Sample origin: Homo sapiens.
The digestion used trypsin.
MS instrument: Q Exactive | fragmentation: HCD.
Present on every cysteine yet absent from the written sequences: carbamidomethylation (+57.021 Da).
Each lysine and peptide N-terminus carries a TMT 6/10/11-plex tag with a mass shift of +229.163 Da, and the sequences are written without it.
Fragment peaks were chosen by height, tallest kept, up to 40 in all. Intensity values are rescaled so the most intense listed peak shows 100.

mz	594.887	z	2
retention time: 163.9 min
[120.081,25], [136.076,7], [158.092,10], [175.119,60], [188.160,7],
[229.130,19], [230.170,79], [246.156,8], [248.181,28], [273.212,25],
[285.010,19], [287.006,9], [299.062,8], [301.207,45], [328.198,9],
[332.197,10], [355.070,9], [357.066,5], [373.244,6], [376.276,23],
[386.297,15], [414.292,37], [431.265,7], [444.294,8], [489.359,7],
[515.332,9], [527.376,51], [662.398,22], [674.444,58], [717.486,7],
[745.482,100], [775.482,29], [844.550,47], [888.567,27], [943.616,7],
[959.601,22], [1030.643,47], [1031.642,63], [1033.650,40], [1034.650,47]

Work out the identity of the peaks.
y1 +R 175.119, y2 +A 246.156, y4 +VV 444.294, y5 +A 515.332, y6 +F 662.398, y7 +L 775.482, y8 +I 888.567, b1 +A 301.207, b2 +I 414.292, b3 +L 527.376, b4 +F 674.444, b5 +A 745.482, b6 +V 844.550, b7 +V 943.616, y1-NH3 158.092, y2-NH3 229.130, y3-NH3 328.198, a1 273.212, a2 386.297, a5 717.486, LFA internal 332.197, LFAV internal 431.265, Imm-F 120.081, whole tag 230.170

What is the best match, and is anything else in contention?
AILFAVVAR (high)

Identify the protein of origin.
Vesicle-associated membrane protein 7 (VAMP7, P51809), residues 2 to 10.

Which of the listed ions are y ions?
y1, y2, y4, y5, y6, y7 and y8.

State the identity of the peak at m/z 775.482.
The ion y7 gives the peak at m/z 775.482; it corresponds to the last 7 residues (LFAVVAR), charge 1+.

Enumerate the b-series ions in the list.
b1, b2, b3, b4, b5, b6 and b7.